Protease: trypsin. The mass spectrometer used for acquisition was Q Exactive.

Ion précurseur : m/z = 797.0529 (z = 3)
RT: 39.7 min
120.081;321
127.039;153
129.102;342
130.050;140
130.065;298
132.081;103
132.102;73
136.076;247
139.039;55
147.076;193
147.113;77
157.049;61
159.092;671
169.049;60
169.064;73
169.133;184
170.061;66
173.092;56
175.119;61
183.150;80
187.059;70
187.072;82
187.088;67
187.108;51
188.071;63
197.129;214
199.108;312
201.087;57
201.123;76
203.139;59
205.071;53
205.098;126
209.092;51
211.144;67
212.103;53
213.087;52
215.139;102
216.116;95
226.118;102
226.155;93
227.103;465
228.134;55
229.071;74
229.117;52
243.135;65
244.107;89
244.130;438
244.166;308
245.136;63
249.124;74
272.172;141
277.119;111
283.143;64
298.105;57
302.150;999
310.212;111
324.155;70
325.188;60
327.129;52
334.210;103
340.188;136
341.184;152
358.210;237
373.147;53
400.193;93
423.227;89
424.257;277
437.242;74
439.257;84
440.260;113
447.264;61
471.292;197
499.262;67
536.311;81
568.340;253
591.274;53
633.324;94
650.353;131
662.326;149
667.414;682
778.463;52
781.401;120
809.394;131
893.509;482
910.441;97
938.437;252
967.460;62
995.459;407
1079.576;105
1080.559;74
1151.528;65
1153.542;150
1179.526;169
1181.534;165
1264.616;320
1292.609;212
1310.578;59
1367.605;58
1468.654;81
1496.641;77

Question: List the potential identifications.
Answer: AGDRVYFEGWEGEPEPVLNPK
Confidence: near certain, 99%

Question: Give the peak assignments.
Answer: [(120.08, "imm(F)"), (129.10, "y1-18"), (136.08, "imm(Y)"), (147.11, "y1"), (159.09, "imm(W)"), (226.16, "y2-18"), (244.17, "y2"), (310.21, "internal-PVL"), (324.16, "internal-PEP"), (325.19, "internal-LNP"), (334.21, "y6(2+)"), (341.18, "y3-17"), (358.21, "y3"), (400.19, "b4"), (424.26, "internal-PVLN"), (439.26, "internal-EPVL"), (447.26, "y8(2+)"), (471.29, "y4"), (499.26, "b5"), (536.31, "internal-PEPVL"), (591.27, "b10(2+)"), (650.35, "internal-PEPVLN"), (662.33, "b6"), (667.41, "y6"), (781.40, "a7"), (809.39, "b7"), (893.51, "y8"), (910.44, "a8"), (938.44, "b8"), (967.46, "a9"), (995.46, "b9"), (1079.58, "y10"), (1153.54, "a10"), (1181.53, "b10"), (1310.58, "b11"), (1367.61, "b12"), (1468.65, "a13"), (1496.64, "b13")]

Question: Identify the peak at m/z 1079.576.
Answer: That's y10 at m/z 1079.576, in other words the last 10 residues (GEPEPVLNPK), charge 1+.

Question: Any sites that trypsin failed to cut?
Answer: Yes, 1: after R4.

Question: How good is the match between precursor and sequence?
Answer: The calculated m/z equals 797.0535; accordingly, the error equals -0.7 ppm.

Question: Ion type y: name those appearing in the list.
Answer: y1, y2, y3, y4, y6, y8 and y10.